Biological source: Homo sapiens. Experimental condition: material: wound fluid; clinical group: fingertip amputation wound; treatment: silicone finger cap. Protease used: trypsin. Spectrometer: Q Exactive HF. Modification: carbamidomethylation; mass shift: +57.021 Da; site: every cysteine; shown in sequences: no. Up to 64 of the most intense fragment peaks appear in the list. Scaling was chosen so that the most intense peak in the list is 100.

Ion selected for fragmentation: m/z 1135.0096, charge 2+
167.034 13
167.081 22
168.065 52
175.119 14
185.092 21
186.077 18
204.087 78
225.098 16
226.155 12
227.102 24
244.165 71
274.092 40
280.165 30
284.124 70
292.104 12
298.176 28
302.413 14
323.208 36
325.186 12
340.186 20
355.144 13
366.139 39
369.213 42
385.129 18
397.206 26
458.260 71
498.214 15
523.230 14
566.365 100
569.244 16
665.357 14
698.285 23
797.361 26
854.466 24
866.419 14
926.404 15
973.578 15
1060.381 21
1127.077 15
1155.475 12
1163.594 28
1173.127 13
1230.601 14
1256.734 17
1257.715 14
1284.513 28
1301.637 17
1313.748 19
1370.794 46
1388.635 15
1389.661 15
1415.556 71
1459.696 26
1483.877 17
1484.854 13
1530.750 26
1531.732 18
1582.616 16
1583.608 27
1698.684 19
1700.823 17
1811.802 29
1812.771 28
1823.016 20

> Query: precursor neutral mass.
In daltons, 2268.005, from (m/z − 1.00728) × 2.

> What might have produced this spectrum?
SHCIAEVENDEMPADLPSLAA (0.99)

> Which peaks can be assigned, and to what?
458.26: y5; 1415.56: b12; 284.12: internal PAD; 369.21: internal PSLA; 280.17: internal LPS-H2O; 1284.51: b11; 298.18: internal LPS; 797.36: b7; 397.21: internal PADL; 854.47: y9; 698.29: b6; 1698.68: b15; 385.13: b3; 569.24: b5; 225.10: b2; 498.21: b4; 926.40: b8; 1155.48: b10

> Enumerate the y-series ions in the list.
y5 and y9.

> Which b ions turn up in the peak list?
b2, b3, b4, b5, b6, b7, b8, b10, b11, b12 and b15.